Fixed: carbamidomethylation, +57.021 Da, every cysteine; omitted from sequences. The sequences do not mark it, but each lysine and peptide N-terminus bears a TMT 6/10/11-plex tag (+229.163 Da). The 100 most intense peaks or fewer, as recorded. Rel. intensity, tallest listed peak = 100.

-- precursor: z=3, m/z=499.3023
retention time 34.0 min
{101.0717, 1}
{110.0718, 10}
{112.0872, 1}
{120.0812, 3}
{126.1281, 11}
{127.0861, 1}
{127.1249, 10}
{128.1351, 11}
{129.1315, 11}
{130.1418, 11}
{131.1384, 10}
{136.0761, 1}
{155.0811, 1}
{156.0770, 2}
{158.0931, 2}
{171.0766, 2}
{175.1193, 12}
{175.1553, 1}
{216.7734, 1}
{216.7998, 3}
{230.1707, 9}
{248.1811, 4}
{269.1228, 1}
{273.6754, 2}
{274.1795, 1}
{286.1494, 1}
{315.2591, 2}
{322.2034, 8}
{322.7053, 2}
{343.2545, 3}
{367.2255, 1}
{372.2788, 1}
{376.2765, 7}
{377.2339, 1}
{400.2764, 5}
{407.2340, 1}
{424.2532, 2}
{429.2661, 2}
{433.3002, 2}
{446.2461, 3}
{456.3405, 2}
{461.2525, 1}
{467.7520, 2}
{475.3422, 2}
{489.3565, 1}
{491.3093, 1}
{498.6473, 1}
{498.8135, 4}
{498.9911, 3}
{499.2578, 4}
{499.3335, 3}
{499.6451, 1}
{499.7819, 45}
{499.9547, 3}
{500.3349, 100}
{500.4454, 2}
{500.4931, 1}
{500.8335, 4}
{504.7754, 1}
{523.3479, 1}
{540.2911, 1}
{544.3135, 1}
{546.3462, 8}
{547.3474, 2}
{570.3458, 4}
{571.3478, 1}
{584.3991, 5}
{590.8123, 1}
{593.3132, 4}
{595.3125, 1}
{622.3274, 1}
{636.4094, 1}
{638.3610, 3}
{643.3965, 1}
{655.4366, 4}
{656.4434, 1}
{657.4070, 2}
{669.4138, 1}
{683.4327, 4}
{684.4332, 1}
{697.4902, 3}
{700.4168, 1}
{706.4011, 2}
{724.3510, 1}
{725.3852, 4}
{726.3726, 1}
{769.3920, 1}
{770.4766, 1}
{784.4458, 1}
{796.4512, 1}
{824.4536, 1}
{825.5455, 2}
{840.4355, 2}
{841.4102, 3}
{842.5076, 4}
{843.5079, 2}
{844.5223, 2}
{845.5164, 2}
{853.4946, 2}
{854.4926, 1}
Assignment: GLP[Oxidation]GLP[Oxidation]GPP[Oxidation]GK, probability 75%
Measured neutral mass: 1494.885 Da
Ions assigned:
- tag reporter, 126.13
- tag reporter, 127.12
- tag reporter, 128.14
- tag reporter, 129.13
- tag reporter, 130.14
- tag reporter, 131.14
- cleaved tag, 230.17
- y3 2+, 273.68
- y3 2+ isotope, 274.18
- y4 2+, 322.20
- y4 2+ isotope, 322.71
- a2, 372.28
- y1, 376.28
- b2, 400.28
- y6 2+, 407.23
- y2, 433.30
- y9-NH3 2+, 540.29
- y3, 546.35
- y3 isotope, 547.35
- b4, 570.35
- b4 isotope, 571.35
- y4, 643.40
- a5, 655.44
- a5 isotope, 656.44
- b5, 683.43
- b5 isotope, 684.43
- y5, 700.42
- y6-NH3, 796.45
- b7, 853.49
- b7 isotope, 854.49

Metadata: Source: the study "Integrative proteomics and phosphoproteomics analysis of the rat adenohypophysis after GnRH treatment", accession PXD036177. Source species: Rattus norvegicus. The sample: material: adenohypophysis; multiplexed conditions: negative control and GnRH (gonadorelin) treated. Cleaved with trypsin. Acquired on Q Exactive HF with HCD.